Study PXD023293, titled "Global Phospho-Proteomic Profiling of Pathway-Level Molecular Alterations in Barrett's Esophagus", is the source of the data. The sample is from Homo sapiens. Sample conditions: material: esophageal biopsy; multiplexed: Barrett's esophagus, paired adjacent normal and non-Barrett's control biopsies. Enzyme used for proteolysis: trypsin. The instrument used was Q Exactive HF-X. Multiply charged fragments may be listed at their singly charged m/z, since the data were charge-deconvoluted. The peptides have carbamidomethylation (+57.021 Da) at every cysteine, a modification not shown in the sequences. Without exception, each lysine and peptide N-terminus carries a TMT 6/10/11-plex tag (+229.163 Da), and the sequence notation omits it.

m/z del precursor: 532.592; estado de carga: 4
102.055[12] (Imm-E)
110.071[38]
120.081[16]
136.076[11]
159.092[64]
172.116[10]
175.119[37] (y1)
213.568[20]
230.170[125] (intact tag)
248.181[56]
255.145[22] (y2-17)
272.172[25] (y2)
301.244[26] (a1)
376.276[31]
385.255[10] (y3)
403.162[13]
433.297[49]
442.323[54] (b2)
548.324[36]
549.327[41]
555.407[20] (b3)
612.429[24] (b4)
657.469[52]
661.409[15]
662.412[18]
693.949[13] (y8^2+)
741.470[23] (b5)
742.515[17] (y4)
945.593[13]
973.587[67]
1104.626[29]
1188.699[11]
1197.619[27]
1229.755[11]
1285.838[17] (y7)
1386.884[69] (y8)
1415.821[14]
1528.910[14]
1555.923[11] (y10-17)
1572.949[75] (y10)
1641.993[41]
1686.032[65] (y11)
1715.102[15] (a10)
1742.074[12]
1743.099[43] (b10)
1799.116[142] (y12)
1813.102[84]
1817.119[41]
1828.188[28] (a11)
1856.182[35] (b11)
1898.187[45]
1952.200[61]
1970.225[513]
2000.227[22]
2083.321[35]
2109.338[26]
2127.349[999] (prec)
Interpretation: VLLGETGKEKLPR (very strong, 99%)
Modifications: only the fixed ones
Calculated mass: 2126.3396 Da
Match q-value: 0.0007
From protein: Small ribosomal subunit protein uS17 (RPS11, P62280)
Species: Homo sapiens
Neutral mass: 2126.339 Da